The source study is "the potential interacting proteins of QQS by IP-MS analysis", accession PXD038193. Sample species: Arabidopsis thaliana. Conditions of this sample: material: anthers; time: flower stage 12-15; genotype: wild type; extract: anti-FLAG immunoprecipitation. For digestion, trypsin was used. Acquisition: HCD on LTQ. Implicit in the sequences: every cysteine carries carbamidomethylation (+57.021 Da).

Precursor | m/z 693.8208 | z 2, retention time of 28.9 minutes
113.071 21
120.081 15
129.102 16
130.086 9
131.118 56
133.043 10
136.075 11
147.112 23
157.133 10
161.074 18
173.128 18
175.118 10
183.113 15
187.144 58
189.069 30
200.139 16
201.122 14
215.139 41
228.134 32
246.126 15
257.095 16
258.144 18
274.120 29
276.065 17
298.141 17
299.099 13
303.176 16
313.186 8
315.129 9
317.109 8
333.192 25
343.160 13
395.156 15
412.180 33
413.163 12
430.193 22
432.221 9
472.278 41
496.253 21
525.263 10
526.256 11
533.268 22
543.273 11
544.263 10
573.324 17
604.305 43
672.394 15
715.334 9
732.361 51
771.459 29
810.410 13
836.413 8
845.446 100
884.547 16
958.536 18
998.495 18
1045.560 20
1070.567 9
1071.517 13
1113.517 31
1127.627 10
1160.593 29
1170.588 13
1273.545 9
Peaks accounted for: y1-H2O = 129.102 | y1-NH3 = 130.086 | imm C(cam) = 133.043 | imm Y = 136.075 | y1 = 147.112 | a2 = 246.126 | b2 = 274.120 | y2 = 333.192 | y3 = 496.253 | y6 = 810.410 | y8 = 998.495 | y9 = 1113.517 | y10 = 1273.545
Matches:
* LCDSTNSLYWK: 0.99
Mass error: -1.1 ppm | Bond coverage: 7 of 10 | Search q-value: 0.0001